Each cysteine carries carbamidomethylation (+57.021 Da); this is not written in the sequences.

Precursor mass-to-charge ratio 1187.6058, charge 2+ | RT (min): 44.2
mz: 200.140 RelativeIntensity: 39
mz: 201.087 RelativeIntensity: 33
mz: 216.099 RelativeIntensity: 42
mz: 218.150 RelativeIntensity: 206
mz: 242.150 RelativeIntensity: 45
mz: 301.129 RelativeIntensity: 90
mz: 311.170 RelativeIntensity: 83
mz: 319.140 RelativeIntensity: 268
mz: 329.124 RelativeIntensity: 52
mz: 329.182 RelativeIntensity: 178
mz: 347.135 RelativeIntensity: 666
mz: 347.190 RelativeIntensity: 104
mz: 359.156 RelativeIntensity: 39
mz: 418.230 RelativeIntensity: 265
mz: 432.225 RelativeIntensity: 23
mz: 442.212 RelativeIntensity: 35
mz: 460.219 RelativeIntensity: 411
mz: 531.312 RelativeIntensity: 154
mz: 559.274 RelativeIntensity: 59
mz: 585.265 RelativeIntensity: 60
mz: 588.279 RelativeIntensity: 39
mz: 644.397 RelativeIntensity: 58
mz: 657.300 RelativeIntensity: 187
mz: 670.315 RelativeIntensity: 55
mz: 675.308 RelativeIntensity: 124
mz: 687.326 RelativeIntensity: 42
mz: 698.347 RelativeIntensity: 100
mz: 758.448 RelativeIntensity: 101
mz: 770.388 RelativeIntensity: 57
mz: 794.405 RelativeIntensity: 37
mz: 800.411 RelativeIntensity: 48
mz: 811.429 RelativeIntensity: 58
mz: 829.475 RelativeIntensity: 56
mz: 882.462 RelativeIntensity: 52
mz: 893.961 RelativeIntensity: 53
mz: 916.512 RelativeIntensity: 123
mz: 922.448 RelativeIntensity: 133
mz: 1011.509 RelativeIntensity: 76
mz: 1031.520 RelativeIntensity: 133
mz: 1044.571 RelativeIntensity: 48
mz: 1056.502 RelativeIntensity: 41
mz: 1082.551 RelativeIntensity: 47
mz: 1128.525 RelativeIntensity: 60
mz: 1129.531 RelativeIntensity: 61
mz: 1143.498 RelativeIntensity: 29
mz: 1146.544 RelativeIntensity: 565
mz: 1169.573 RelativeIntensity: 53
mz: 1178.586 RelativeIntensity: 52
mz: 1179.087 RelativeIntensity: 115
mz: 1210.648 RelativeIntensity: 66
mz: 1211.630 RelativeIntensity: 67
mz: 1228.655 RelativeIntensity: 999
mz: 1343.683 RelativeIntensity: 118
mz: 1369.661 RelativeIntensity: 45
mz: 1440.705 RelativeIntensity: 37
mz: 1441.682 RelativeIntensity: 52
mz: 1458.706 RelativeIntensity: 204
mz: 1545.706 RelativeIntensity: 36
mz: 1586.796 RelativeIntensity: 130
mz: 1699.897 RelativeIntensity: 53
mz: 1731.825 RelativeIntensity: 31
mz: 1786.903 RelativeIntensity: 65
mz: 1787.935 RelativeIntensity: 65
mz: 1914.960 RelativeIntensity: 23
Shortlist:
1. (fo)-NGFIQSLKDDPSQSANLLAEAK | fairly confident, 90%
Formula: C102H164N28O37
Calculated mass: 2373.1812 Da
Mass error: +6.7 ppm
Bond coverage: 16 of 21
Precursor neutral mass: 2373.197 Da
Order taken from the database: N1-F3, K8-D9, P11-S12, A21-K22
Fragment assignments: y2-H2O 200.140, int(AE) 201.087, int(QS) 216.099, y2 218.150, int(IQ) 242.150, a3 319.140, b3-H2O 329.124, y3-H2O 329.182, b3 347.135, y3 347.190, int(KDD) 359.156, y4 418.230, a4 432.225, b4-H2O 442.212, b4 460.219, y5 531.312, int(PSQSAN) 585.265, b5 588.279, y6 644.397, b6-H2O 657.300, b6 675.308, y7 758.448, b7-H2O 770.388, y8 829.475, y17(2+) 893.961, y9 916.512, b17(2+) 922.448, b9 1031.520, y10 1044.571, b10-H2O 1128.525, b10-NH3 1129.531, b10 1146.544, precursor-H2O(2+) 1178.586, precursor-NH3(2+) 1179.087, y12-H2O 1210.648, y12-NH3 1211.630, y12 1228.655, y13 1343.683, y14-H2O 1440.705, b13-NH3 1441.682, b13 1458.706, b14 1545.706, y15 1586.796, y16 1699.897, y17 1786.903, y18 1914.960

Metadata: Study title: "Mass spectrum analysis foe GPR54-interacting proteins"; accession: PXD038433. Species of origin: Mus musculus. Conditions of this sample: strain: RAW264.7; material: macrophage cell line whole-cell lysate; time: 20 minutes; extract: anti-Gpr54 immunoprecipitation, on-bead tryptic digest. Digested with trypsin. Acquisition details: instrument Q Exactive, fragmentation HCD.